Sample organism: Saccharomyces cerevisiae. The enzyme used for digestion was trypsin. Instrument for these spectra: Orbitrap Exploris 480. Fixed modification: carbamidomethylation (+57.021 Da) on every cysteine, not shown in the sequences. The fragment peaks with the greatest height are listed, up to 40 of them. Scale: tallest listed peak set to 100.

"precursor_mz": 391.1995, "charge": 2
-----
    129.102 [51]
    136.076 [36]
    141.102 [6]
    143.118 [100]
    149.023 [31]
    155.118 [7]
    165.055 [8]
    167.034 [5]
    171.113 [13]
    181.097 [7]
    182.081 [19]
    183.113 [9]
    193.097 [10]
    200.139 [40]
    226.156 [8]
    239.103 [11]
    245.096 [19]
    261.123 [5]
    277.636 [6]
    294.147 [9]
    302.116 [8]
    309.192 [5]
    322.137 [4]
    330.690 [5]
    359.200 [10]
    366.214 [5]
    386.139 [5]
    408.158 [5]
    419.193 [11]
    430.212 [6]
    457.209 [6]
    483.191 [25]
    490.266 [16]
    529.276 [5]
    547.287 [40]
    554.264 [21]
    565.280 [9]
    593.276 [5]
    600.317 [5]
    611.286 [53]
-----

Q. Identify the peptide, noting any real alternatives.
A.
1) GLKPM[Oxidation]GY, almost certain

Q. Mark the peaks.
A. 143.12 [a(2)] | 611.29 [y(5)] | 547.29 [y(5)-CH4SO] | 136.08 [imm. Y] | 483.19 [y(4)] | 245.10 [int(PM[Oxidation])] | 182.08 [y(1)] | 171.11 [b(2)] | 239.10 [y(2)] | 419.19 [y(4)-CH4SO] | 359.20 [p-CH4SO++] | 302.12 [int(PM[Oxidation]G)] | 226.16 [int(KP)] | 430.21 [int(KPM[Oxidation]G)] | 600.32 [b(6)] | 386.14 [y(3)] | 322.14 [y(3)-CH4SO]

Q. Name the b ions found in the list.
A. b2 and b6.